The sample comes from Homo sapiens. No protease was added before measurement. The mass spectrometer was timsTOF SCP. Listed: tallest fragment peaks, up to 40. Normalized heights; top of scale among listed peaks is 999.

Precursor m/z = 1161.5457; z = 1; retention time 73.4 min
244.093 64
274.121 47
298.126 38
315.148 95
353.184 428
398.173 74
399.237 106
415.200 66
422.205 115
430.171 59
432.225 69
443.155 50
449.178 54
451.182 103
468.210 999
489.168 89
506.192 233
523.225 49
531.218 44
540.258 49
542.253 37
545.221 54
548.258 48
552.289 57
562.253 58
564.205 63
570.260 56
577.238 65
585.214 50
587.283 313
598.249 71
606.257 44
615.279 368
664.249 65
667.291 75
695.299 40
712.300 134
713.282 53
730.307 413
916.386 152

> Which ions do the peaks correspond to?
244.093 (internal QD) | 315.148 (internal WQ) | 353.184 (b3) | 430.171 (internal DWQ) | 432.225 (y3) | 449.178 (internal FDW) | 451.182 (b4-NH3) | 468.210 (b4) | 506.192 (internal QDFD) | 564.205 (internal DFDW) | 577.238 (internal FDWQ) | 587.283 (a5) | 598.249 (b5-NH3) | 615.279 (b5) | 712.300 (b6-H2O) | 713.282 (b6-NH3) | 730.307 (b6) | 916.386 (b7)

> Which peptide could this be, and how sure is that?
[-17.0265]-QLQDFDWQV (99%)